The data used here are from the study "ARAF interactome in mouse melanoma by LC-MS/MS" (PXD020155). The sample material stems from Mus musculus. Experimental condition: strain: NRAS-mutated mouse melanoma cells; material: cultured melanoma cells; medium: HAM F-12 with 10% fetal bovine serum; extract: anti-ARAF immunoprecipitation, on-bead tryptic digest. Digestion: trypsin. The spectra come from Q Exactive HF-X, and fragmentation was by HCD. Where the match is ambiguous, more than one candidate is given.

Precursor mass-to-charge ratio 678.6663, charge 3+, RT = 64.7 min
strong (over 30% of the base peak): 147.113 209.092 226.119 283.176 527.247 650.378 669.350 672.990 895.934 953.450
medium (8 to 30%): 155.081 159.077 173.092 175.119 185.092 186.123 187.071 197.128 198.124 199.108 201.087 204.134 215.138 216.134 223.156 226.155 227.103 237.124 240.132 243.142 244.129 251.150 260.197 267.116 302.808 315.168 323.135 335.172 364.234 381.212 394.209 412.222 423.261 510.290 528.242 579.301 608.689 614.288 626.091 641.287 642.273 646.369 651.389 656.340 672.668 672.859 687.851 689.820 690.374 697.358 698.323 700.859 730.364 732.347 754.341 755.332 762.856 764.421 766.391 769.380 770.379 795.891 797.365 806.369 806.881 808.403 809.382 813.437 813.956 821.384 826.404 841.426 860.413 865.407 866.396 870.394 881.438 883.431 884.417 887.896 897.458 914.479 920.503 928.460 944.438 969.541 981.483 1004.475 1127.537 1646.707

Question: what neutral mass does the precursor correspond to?
2032.977 Da, which is the difference m/z − 1.00728 multiplied by 3.

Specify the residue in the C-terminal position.
Lysine, symbol K.

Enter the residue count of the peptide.
17 residues.

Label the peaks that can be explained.
| m/z | ion |
|---|---|
| 147.113 | y1 |
| 260.197 | y2 |
| 423.261 | y3 |
| 510.290 | y4 |
| 841.426 | y7 |
| 928.460 | y8 |
| 672.859 | y11²⁺ |
| 730.364 | y12²⁺ |
| 795.891 | y13²⁺ |
| 860.413 | y14²⁺ |
| 895.934 | y15²⁺ |
| 953.450 | y16²⁺ |
| 244.129 | b2 |
| 315.168 | b3 |
| 698.323 | b12²⁺ |
| 762.856 | b13²⁺ |
| 806.369 | b14²⁺ |
| 887.896 | b15²⁺ |
| 944.438 | b16²⁺ |
| 226.119 | b2-H2O |
| 227.103 | b2-NH3 |
| 689.820 | b12-NH3²⁺ |
| 754.341 | b13-NH3²⁺ |
| 797.365 | b14-H2O²⁺ |
| 216.134 | a2 |
| 672.668 | parent-H2O³⁺ |
| 672.990 | parent-NH3³⁺ |

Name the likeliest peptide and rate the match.
* KDAEMDRIFSTTESYLK (99%)

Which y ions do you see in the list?
y1, y2, y3, y4, y7, y8, y11, y12, y13, y14, y15 and y16.

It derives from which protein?
Nuclear cap-binding protein subunit 1 (Ncbp1, Q3UYV9), residues 188 to 204.

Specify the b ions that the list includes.
b2, b3, b12, b13, b14, b15 and b16.

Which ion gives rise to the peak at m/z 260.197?
It is y2 at m/z 260.197: the last 2 residues (LK), charge 1+.